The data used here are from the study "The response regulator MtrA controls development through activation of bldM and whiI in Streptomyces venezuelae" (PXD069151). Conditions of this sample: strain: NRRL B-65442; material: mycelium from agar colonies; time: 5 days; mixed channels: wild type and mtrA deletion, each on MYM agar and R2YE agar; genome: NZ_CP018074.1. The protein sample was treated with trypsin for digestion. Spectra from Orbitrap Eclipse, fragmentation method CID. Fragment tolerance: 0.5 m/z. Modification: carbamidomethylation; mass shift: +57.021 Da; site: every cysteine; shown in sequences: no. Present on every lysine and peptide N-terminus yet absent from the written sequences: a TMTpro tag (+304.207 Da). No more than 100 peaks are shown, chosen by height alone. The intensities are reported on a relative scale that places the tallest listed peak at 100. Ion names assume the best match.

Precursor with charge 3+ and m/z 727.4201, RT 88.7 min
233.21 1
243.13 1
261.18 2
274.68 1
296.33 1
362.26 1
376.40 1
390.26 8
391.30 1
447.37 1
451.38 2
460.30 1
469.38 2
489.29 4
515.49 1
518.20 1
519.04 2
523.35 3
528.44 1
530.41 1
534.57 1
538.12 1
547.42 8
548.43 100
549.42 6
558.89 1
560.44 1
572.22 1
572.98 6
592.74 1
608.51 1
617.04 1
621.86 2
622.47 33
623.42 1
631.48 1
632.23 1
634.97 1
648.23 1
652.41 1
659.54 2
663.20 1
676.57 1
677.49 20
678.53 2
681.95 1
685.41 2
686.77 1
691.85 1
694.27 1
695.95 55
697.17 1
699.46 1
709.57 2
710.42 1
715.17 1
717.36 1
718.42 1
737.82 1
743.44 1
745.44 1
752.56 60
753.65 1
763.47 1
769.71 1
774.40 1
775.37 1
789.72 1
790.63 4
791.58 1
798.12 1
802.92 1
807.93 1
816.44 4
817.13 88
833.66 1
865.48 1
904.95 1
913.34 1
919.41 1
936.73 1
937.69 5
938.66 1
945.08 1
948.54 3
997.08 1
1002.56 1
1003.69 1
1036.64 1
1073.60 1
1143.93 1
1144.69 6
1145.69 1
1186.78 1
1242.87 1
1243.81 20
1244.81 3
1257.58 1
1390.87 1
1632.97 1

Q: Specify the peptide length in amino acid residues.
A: Residue count: 15.

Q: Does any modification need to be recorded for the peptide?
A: The answer is no.

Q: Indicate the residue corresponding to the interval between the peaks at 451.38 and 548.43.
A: A residue mass of 97.05, that of proline (P), matches the observed gap of 97.05.

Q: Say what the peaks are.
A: 451.38 y1 +K, 548.43 y2 +P, 677.49 y3 +E, 790.63 y4 +L, 937.69 y5 +F, 948.54 b7, 523.35 b8^2+ +P, 1144.69 b9 +V, 572.98 b9^2+, 1243.81 b10 +V, 622.47 b10^2+, 695.95 b11^2+ +F, 752.56 b12^2+ +L, 817.13 b13^2+ +E, 659.54 y3-H2O, 549.42 y2 M+1, 678.53 y3 M+1, 791.58 y4 M+1, 938.66 y5 M+1, 1145.69 b9 M+1, 1244.81 b10 M+1

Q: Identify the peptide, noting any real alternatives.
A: AAIASDDPVVFLEPK
Conf.: almost certain, 99%

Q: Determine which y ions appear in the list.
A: y1, y2, y3, y4 and y5.